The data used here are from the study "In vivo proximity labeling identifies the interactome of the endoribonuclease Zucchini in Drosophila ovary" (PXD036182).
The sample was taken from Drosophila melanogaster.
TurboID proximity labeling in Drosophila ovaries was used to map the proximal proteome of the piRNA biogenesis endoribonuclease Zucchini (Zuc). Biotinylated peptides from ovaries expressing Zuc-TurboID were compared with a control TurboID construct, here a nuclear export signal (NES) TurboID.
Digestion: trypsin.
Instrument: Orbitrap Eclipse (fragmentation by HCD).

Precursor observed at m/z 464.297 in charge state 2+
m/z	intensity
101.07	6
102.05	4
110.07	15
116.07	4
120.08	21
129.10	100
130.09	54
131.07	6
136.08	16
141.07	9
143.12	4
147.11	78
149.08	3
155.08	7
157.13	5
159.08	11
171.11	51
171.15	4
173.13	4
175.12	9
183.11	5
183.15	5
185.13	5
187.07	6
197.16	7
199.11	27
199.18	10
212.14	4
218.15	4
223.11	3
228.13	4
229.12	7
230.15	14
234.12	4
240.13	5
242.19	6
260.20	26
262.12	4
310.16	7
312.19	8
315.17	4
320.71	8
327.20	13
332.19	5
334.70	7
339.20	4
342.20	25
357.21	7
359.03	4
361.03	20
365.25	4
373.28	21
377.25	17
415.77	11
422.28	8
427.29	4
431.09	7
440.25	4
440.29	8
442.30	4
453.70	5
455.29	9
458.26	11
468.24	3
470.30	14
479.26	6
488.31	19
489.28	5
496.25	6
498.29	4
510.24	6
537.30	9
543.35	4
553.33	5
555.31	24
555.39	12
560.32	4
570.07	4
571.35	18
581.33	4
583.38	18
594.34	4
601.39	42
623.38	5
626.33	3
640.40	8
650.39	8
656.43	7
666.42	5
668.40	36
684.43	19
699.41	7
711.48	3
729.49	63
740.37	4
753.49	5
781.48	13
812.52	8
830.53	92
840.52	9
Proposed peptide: PTKLDLIK [99%]
Share of listed intensity explained: 66% | Bond coverage: 7 of 7 | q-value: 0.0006 | From protein: cystathionine gamma-lyase (Cth, O97121) | Residues: 129-136 | Protein's organism: Drosophila melanogaster | Neutral mass: 926.579 Da
Ion assignments: 147.11 -> y1; 260.20 -> y2; 373.28 -> y3; 488.31 -> y4; 601.39 -> y5; 729.49 -> y6; 365.25 -> y6(2+); 830.53 -> y7; 415.77 -> y7(2+); 199.11 -> b2; 327.20 -> b3; 440.29 -> b4; 555.31 -> b5; 668.40 -> b6; 334.70 -> b6(2+); 781.48 -> b7; 129.10 -> y1-H2O; 130.09 -> y1-NH3; 242.19 -> y2-H2O; 470.30 -> y4-H2O; 583.38 -> y5-H2O; 711.48 -> y6-H2O; 812.52 -> y7-H2O; 422.28 -> b4-H2O; 537.30 -> b5-H2O; 650.39 -> b6-H2O; 171.11 -> a2; 640.40 -> a6; 753.49 -> a7; 455.29 -> parent-H2O(2+); 212.14 -> int(TK-H2O); 229.12 -> int(LD); 230.15 -> int(TK); 342.20 -> int(LDL); 357.21 -> int(KLD); 458.26 -> int(TKLD)